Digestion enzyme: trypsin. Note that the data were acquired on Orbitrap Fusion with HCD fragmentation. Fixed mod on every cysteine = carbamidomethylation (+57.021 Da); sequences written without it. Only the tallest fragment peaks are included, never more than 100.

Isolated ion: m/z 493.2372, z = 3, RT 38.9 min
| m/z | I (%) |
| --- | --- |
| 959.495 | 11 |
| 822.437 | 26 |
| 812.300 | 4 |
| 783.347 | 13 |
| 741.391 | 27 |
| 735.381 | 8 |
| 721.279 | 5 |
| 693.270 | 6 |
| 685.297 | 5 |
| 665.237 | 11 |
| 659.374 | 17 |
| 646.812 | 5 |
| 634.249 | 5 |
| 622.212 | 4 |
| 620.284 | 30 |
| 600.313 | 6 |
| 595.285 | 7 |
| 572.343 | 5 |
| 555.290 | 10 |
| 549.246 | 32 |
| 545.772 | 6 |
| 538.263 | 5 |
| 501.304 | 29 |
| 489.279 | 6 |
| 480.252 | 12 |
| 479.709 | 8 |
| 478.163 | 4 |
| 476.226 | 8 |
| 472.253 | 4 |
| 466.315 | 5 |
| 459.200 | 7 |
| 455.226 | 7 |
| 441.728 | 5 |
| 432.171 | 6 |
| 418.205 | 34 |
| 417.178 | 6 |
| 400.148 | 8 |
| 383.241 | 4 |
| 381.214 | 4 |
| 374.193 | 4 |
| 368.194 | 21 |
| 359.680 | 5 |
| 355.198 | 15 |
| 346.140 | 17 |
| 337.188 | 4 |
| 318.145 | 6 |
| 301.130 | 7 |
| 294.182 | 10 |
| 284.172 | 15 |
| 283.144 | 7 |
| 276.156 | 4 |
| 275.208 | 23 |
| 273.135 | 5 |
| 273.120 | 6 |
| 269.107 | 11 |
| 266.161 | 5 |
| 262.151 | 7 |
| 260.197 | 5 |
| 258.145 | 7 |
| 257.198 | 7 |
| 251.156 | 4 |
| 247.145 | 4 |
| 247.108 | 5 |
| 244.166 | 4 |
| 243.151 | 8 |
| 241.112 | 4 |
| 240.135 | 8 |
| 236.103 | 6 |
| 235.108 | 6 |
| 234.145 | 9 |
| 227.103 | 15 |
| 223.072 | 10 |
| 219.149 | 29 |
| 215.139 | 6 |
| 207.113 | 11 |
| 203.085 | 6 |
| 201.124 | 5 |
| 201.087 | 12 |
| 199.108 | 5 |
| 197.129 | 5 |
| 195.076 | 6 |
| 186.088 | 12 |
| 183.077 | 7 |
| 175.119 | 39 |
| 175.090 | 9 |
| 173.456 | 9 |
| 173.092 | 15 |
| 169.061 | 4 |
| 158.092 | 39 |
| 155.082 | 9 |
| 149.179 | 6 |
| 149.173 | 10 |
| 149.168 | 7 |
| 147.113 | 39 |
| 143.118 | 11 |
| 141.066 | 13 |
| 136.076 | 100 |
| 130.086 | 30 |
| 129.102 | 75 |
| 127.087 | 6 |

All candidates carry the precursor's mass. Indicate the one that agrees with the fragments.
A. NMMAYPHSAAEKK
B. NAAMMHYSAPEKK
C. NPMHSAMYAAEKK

(B)

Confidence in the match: confident, 99%
Assignments:
- y1-H2O, 129.102
- y1-NH3, 130.086
- imm. Y, 136.076
- y1, 147.113
- a2, 158.092
- b2-NH3, 169.061
- b2, 186.088
- y4++, 251.156
- y2-H2O, 257.198
- y2, 275.208
- internal PEK-H2O, 337.188
- internal PEK, 355.198
- internal MMH, 400.148
- internal MHY, 432.171
- y12+++, 455.226
- internal HYSA, 459.200
- y8++, 480.252
- y4, 501.304
- y9++, 545.772
- y5, 572.343
- y11++, 646.812
- y6, 659.374
- y7, 822.437
- y8, 959.495
Probable co-eluting peptide: EAYAMGADR, 2+, precursor 492.22. Ions: y1 175.119, b2 201.087, y4 418.205, y5 549.246, y6 620.284, y7 783.347